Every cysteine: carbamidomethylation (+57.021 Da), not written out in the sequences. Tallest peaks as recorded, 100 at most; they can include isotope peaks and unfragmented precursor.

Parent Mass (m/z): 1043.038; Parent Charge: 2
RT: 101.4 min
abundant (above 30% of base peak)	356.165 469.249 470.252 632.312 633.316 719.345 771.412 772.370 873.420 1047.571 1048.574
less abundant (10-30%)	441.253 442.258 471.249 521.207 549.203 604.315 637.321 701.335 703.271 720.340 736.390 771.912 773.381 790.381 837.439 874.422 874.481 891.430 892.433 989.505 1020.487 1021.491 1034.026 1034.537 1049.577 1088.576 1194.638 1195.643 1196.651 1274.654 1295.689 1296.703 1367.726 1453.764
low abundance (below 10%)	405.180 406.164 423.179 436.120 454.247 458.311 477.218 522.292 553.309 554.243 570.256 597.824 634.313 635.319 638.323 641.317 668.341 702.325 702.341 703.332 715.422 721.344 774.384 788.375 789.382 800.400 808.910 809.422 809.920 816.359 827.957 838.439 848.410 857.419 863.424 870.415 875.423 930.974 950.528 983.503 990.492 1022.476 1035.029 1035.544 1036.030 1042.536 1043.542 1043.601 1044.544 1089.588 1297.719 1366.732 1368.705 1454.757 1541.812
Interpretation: (-17.03)-QIMLYSATFPLTVDDFIK
Estimated probability: 0.99
Intensity explained: 67%
Cleavages seen: 13 of 17
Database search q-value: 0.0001
Measured neutral mass: 2084.061 Da
Order not fixed by the main ion series: Q1-I2, D15-K18
Fragment ions: 356.165 [b3], 441.253 [a4], 469.249 [b4], 470.252 [b4 iso1], 522.292 [y4], 597.824 [y10 2+], 604.315 [a5], 632.312 [b5], 633.316 [b5 iso1], 637.321 [y5], 638.323 [y5 iso1], 641.317 [internal PLTVDD], 701.335 [b6-H2O], 702.325 [b6-NH3], 702.341 [b6-H2O iso1], 719.345 [b6], 736.390 [y6], 772.370 [b7-H2O], 790.381 [b7], 800.400 [y14-NH3 2+], 808.910 [y14 2+], 837.439 [y7], 838.439 [y7 iso1], 873.420 [b8-H2O], 874.422 [b8-H2O iso1], 875.423 [b8-H2O iso2], 891.430 [b8], 892.433 [b8 iso1], 930.974 [y16 2+], 950.528 [y8], 1020.487 [b9-H2O], 1021.491 [b9-H2O iso1], 1034.026 [p-H2O 2+], 1034.537 [p-NH3 2+], 1047.571 [y9], 1048.574 [y9 iso1], 1049.577 [y9 iso2], 1194.638 [y10], 1195.643 [y10 iso1], 1196.651 [y10 iso2], 1295.689 [y11], 1296.703 [y11 iso1], 1366.732 [y12], 1453.764 [y13], 1454.757 [y13 iso1]

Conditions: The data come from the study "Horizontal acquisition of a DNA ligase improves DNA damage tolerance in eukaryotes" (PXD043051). Organism(s): Adineta vaga. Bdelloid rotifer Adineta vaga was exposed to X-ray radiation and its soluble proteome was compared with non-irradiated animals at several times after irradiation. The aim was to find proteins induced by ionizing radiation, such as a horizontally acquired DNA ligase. Sample details: material: whole animal soluble protein extract. The proteins underwent trypsin digestion. Measurements were performed with timsTOF Pro as the instrument.